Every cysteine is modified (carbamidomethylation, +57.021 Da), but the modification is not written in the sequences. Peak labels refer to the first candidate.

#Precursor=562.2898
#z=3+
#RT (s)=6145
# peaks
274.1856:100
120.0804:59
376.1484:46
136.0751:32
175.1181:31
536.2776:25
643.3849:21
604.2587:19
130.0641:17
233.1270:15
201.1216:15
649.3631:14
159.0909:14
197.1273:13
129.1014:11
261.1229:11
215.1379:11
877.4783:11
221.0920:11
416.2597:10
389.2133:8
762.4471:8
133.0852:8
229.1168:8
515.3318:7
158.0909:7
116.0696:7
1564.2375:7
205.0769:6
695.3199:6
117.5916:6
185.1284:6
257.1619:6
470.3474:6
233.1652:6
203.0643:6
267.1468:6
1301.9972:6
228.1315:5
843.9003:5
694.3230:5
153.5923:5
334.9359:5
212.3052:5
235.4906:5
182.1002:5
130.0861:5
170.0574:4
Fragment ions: [(175.1181, "y1 +R"), (274.1856, "y2 +V"), (389.2133, "y3 +D"), (536.2776, "y4 +F"), (649.3631, "y5 +L"), (762.4471, "y6 +L"), (877.4783, "y7 +D"), (221.0920, "b2 +YG"), (158.0909, "y1-NH3"), (257.1619, "y2-NH3"), (197.1273, "int. VP"), (201.1216, "int. DI-CO"), (229.1168, "int. DI"), (233.1270, "int. PY-CO"), (261.1229, "int. PY"), (376.1484, "int. PYD"), (604.2587, "int. PYDID"), (120.0804, "immonium F"), (136.0751, "immonium Y")]
Hits:
* YGVPYDIDLLFDVR, confident, 99%
Mods: none
Molecular formula: C80H117N17O23
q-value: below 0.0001
Neutral mass: 1683.848 Da
Order not shown by the fragments: Y1-G2, V3-I7

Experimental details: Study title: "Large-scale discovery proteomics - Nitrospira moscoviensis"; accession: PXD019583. The analysed material came from Nitrospira moscoviensis. Sample conditions: run type: fraction series; strain: M-1; genome: NZ_CP011801.1; material: cells; medium: NOB mineral salts medium with nitrite; setting: membrane bioreactor, steady state; extract: soluble protein fraction, high pH reversed-phase fractionated; fraction: high pH fraction 8. Proteins were proteolysed with trypsin. Instrument: Q Exactive.